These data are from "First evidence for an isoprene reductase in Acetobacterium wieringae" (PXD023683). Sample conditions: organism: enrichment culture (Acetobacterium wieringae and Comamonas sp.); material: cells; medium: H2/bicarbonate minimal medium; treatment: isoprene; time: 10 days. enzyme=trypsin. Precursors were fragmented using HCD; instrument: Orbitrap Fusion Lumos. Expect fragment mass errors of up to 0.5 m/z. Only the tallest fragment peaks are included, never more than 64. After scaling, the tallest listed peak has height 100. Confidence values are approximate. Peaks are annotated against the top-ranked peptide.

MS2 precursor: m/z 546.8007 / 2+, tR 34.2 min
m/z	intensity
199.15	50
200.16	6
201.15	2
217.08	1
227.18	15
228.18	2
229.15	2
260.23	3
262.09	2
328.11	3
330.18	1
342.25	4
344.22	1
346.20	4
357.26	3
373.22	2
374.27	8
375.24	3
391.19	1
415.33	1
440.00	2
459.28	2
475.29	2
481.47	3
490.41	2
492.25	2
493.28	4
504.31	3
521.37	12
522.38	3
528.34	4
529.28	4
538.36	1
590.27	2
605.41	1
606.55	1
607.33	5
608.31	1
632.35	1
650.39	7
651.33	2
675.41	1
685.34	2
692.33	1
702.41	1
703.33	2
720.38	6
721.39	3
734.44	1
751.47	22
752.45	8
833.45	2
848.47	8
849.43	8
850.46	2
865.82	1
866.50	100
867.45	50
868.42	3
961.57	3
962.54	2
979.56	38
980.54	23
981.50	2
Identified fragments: 260.23 (y2 +LK); 374.27 (y3 +N); 521.37 (y4 +F); 650.39 (y5 +E); 751.47 (y6 +T); 866.50 (y7 +D); 979.56 (y8 +L); 227.18 (b2 +IL); 342.25 (b3 +D); 833.45 (b7); 357.26 (y3-17); 504.31 (y4-17); 848.47 (y7-18); 961.57 (y8-18); 199.15 (a2); 375.24 (y3 isotope); 522.38 (y4 isotope); 651.33 (y5 isotope); 752.45 (y6 isotope); 867.45 (y7 isotope); 980.54 (y8 isotope)
Best hit: ILDTEFNLK
How sure: confident, 99%
Modifications: none
Formula: C50H81N11O16
Monoisotopic mass: 1091.5863 Da
Bond coverage: 7 of 8
Precursor neutral mass: 1091.587 Da
Order not fixed by the main ion series: L8-K9